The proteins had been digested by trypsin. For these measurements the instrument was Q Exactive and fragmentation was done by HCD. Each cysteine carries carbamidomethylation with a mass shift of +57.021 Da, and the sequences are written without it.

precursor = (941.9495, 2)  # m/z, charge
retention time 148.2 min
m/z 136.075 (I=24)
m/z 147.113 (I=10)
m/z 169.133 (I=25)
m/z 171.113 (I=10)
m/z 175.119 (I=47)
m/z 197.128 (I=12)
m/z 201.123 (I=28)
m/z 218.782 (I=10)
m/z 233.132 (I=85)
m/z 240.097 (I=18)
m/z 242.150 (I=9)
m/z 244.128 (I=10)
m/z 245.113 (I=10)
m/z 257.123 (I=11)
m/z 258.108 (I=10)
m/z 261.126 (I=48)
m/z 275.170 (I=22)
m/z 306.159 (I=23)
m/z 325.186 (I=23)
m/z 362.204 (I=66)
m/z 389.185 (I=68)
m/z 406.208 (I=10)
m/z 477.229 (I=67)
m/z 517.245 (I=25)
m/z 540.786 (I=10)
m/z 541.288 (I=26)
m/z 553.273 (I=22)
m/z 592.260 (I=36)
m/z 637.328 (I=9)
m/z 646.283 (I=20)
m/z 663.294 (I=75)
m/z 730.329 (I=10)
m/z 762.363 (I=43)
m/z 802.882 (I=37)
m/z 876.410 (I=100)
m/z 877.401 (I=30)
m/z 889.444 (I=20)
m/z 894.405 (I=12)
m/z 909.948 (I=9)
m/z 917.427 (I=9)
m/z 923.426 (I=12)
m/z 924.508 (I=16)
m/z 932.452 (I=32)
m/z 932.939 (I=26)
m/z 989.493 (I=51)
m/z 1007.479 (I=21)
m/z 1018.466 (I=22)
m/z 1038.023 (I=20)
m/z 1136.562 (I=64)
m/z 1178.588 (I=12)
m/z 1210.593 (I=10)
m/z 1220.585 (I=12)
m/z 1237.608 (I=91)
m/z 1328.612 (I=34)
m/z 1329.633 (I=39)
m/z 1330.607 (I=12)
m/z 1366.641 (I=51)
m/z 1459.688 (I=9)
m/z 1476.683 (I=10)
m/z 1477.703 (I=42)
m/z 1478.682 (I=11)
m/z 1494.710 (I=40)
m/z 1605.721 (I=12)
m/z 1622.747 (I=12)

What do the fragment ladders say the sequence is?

A precursor at m/z 941.9495 with charge 2+ means a neutral mass of 1881.884 Da.

y ladder, starting at 19.018 for water plus a proton, read from the C-terminus:
y1 147.113: +128.095 = K
y ion 275.170: +128.057 = a gap that fits Q, or A + G (order open)
y ion 362.204: +87.034 = S
y ion 477.229: +115.025 = maybe D
y ion 592.260: +115.031 = D
y ion 663.294: +71.034 = A
y ion 762.363: +99.069 = V
y ion 876.410: +114.047 = N
y ion 989.493: +113.083 = L/I
y ion 1136.562: +147.069 = F
y ion 1237.608: +101.046 = T
y ion 1366.641: +129.033 = E
y ion 1494.710: +128.069 = Q
The whole peptide (MH+) lies 388.18 above the last y ion, matching a gap (residues unknown)

b series, read from the N-terminus, beginning at a proton (1.007):
b2 261.126: +260.119 = a gap that fits L/I + M(+15.99), or P + Y (order open)
b3 389.185: +128.059 = Q
b4 517.245: +128.060 = Q
b5 646.283: +129.038 = E
b7 894.405: +248.122 = a gap that fits F + T (order open)
b8 1007.479: +113.074 = L/I
b10 1220.585: +213.106 = a gap that fits G + R, or N + V (order open)

These singly charged ions give only part of the sequence: [260.119 Da]QQETFLNVAD[115.025 Da]S[128.057 Da]K. L is written for L/I.

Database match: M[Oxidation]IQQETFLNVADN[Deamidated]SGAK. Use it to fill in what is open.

M[Oxidation]I accounts for the 260.119 gap (calc. 260.119).
N[Deamidated] accounts for the 115.025 gap (calc. 115.027).
GA accounts for the 128.057 gap (calc. 128.059).
Total: 1881.878 Da calculated, 1881.884 Da from the precursor.

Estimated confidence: 99%
Assignments: 147.113 y1 | 171.113 VA internal | 197.128 b2-CH4SO | 201.123 y2-NH3 | 233.132 a2 | 240.097 QE-H2O internal | 242.150 IQ internal | 257.123 QQ internal | 258.108 QE internal | 261.126 b2 | 275.170 y3 | 325.186 b3-CH4SO | 362.204 y4 | 389.185 b3 | 477.229 y5 | 517.245 b4 | 592.260 y6 | 646.283 b5 | 663.294 y7 | 762.363 y8 | 802.882 y15-H2O^2+ | 876.410 y9 | 894.405 b7 | 909.948 parent-CH4SO^2+ | 932.939 parent-H2O^2+ | 989.493 y10 | 1007.479 b8 | 1136.562 y11 | 1220.585 b10 | 1237.608 y12 | 1366.641 y13 | 1476.683 y14-H2O | 1477.703 y14-NH3 | 1494.710 y14 | 1605.721 y15-NH3 | 1622.747 y15